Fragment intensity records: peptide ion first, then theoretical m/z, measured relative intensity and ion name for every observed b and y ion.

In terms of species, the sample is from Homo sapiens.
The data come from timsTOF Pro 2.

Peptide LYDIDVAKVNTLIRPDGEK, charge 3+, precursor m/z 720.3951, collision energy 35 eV
[
1) 277.155=133 b2
2) 333.177=451 y3
3) 392.182=999 b3
4) 448.204=123 y4
5) 505.266=220 b4
6) 545.257=230 y5
7) 616.830=246 b11++
8) 620.293=200 b5
9) 621.346=282 y11++
10) 685.394=118 y12++
11) 701.358=51 y6
12) 720.912=241 y13++
13) 770.446=266 y14++
14) 814.442=200 y7
15) 827.960=241 y15++
16) 856.491=51 b15++
17) 884.502=51 y16++
18) 914.004=266 b16++
19) 927.526=102 y8
20) 942.015=461 y17++
21) 942.515=738 b17++
22) 1007.036=51 b18++
23) 1023.547=51 y18++
24) 1028.573=108 y9
25) 1142.616=138 y10
26) 1232.652=56 b11
27) 1241.685=102 y11
28) 1440.817=133 y13
29) 1539.885=77 y14
]

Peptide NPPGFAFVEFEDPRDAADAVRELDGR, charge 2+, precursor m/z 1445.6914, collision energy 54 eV
[
1) 731.351=256 b7
2) 1030.528=859 y9
3) 1172.602=651 y11
4) 1350.600=232 b12
5) 1447.653=999 b13
6) 1540.783=232 y14
]

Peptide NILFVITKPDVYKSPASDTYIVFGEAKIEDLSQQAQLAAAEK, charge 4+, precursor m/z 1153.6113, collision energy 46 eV
[
1) 228.134=859 b2
2) 341.218=999 b3
3) 418.230=779 y4
4) 488.287=480 b4
5) 489.267=440 y5
6) 587.355=579 b5
7) 602.351=420 y6
8) 620.869=260 b11++
9) 801.487=899 b7
10) 929.582=260 b8
11) 1057.564=200 y10
12) 1144.596=220 y11
13) 1240.730=719 b11
14) 1413.214=260 y26++
]

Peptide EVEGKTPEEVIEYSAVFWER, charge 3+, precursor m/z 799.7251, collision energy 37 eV
[
1) 358.161=214 b3
2) 435.714=185 b8++
3) 490.241=157 y3
4) 549.769=143 b10++
5) 606.311=685 b11++
6) 637.309=985 y4
7) 644.325=571 b6
8) 670.833=143 b12++
9) 736.378=999 y5
10) 741.378=457 b7
11) 807.415=728 y6
12) 870.420=300 b8
13) 894.447=742 y7
14) 991.997=614 y16++
15) 999.463=357 b9
16) 1020.507=371 y17++
17) 1047.507=143 b18++
18) 1057.510=814 y8
19) 1098.531=143 b10
20) 1186.553=214 y9
21) 1211.615=771 b11
22) 1340.658=185 b12
23) 1661.791=314 b15
]

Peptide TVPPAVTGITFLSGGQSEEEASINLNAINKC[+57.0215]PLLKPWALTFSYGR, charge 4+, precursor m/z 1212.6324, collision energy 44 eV
[
1) 565.334=169 b6
2) 629.304=457 y5
3) 666.382=999 b7
4) 723.404=339 b8
5) 1197.605=339 y10
6) 1288.694=406 y22++
]